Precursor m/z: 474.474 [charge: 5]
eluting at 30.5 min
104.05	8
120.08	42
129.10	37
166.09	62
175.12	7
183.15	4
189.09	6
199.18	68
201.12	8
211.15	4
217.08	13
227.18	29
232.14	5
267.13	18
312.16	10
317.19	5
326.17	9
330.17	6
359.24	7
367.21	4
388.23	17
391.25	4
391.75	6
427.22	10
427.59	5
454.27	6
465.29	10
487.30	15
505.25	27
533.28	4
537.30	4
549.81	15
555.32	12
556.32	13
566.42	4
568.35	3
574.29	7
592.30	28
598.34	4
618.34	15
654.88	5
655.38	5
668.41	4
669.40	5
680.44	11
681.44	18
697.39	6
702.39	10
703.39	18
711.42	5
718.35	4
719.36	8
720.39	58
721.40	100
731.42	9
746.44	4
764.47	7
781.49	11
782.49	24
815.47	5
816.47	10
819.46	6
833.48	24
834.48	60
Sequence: KVNIVVHGHNPLLSEMIVAAAR [good]
Molecular formula: C105H178N32O28S
Calculated monoisotopic mass: 2367.3209 Da
Share of listed intensity explained: 11%
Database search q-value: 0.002
Protein match: Carbon monoxide dehydrogenase (SAMN02745219_00981, A0A1M6DNC7)
Neutral mass: 2367.334 Da
Order not fixed by the main ion series: K1-N10, S14-E15, M16-I17
Peak labels: 175.12 -> y1; 317.19 -> y3; 388.23 -> y4; 487.30 -> y5; 731.42 -> y7; 549.81 -> b10^2; 598.34 -> b11^2; 654.88 -> b12^2; 711.42 -> b13^2; 819.46 -> b15^2; 211.15 -> b2-17; 104.05 -> immonium M; 655.38 -> b12^2 isotope

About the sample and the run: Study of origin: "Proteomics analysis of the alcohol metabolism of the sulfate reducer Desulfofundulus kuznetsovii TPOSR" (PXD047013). Species sampled: Desulfofundulus sp. TPOSR. Recorded for this sample: strain: TPOSR (DSM 110707); genome: GCF_011393055.1; material: cells; treatment: lactate (20 mM) as electron donor; time: mid-exponential phase. Enzyme: trypsin. MS instrument: Orbitrap Exploris 480 | fragmentation: HCD.